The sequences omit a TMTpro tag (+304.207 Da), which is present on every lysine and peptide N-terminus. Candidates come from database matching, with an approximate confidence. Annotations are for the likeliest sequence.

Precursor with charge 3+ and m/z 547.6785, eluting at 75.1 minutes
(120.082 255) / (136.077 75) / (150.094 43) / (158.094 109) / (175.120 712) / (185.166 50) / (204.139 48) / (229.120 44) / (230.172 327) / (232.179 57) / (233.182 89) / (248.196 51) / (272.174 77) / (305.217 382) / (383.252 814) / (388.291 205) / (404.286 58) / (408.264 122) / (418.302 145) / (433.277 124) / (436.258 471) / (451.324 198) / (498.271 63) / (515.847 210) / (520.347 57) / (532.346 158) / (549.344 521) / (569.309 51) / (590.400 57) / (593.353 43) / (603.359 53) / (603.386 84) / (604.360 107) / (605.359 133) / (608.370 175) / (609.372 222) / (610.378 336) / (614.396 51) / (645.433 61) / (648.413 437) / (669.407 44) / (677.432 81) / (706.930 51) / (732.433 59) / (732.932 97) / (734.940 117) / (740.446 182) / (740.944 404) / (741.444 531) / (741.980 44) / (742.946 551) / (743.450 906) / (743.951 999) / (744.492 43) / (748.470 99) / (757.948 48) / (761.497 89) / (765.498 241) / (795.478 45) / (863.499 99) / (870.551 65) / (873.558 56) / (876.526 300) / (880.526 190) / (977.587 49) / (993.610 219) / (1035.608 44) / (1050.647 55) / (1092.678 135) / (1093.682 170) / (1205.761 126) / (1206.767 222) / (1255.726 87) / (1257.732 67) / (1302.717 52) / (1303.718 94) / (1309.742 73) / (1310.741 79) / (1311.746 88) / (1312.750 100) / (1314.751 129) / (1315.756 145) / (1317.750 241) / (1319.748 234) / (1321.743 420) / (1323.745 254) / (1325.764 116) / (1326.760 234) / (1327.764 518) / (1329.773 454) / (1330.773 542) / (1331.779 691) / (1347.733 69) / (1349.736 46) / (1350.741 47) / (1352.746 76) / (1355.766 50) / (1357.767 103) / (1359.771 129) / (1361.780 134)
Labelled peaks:
y1 175.120
y4 765.498
y4++ 383.252
y5 880.526
y6 993.610
y7 1092.678
y8 1205.761
y8++ 603.386
b1 436.258
b2 549.344
b3 648.413
b4 761.497
b5 876.526
y1-NH3 158.094
y2-NH3 590.400
y3-NH3 677.432
y4-NH3 748.470
y5-NH3 863.499
a1 408.264
intact tag 305.217
y7 13C 1093.682
Possible identities:
* MLVIDASKR, probability 99%
Modified residues: only the fixed ones; Elemental formula: C60[13C]14H131N15[15N]4O19S; Theoretical neutral mass: 1639.9940 Da; Error: +11.9 ppm; Share of listed intensity explained: 29%; Backbone bonds with an ion: 6 of 8; From protein: Mitogen-activated protein kinase 8 (Mapk8, Q91Y86); Location: 301-309; Taxon: Mus musculus; Measured neutral mass: 1640.014 Da

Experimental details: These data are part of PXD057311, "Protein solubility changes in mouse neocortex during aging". Species sampled: Mus musculus. Recorded for this sample: run type: fraction series; material: neocortex; fraction: basic pH fraction 30. Cleaved with trypsin. The fragmentation method was HCD, and the measurements were made on Orbitrap Exploris 480.